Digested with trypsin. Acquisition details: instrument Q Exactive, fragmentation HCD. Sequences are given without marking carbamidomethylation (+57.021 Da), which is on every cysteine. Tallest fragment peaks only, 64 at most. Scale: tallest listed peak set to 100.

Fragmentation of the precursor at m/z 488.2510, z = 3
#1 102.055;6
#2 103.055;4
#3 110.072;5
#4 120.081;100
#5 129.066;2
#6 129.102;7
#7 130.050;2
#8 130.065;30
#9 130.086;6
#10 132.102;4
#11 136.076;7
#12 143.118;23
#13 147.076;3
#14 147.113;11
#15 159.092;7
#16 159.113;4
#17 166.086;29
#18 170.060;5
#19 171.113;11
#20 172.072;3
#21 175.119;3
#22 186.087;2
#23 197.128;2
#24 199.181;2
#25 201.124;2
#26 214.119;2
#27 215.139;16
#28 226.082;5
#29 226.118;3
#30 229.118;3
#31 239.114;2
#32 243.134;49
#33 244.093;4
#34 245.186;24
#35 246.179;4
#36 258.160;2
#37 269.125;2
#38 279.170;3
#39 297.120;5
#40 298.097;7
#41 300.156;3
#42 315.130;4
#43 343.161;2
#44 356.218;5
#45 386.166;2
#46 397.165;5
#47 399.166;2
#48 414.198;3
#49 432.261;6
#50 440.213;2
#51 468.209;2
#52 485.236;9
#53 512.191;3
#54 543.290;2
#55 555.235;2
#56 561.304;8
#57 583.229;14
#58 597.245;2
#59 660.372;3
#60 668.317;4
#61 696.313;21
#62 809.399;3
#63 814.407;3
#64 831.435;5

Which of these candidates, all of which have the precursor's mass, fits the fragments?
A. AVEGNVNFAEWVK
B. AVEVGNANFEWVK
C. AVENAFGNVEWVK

Option C. b and y ions matched: 6 for A, 6 for B and 10 for C.

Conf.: 99%
Fragment annotation: y1 at 147.113, y2 at 246.179, y3 at 432.261, y4 at 561.304, y5 at 660.372, y7 at 831.435, b2 at 171.113, b3 at 300.156, b4 at 414.198, b5 at 485.236, y1-18 at 129.102, y1-17 at 130.086, y4-18 at 543.290, y7-17 at 814.407, b5-17 at 468.209, a2 at 143.118, internal-GN at 172.072, internal-NA at 186.087, internal-VE-28 at 201.124, internal-NV at 214.119, internal-EN-18 at 226.082, internal-VE at 229.118, internal-EN at 244.093, internal-ENA-18 at 297.120, internal-ENA at 315.130, internal-VEN at 343.161, immonium E at 102.055, immonium F at 120.081, immonium W at 159.092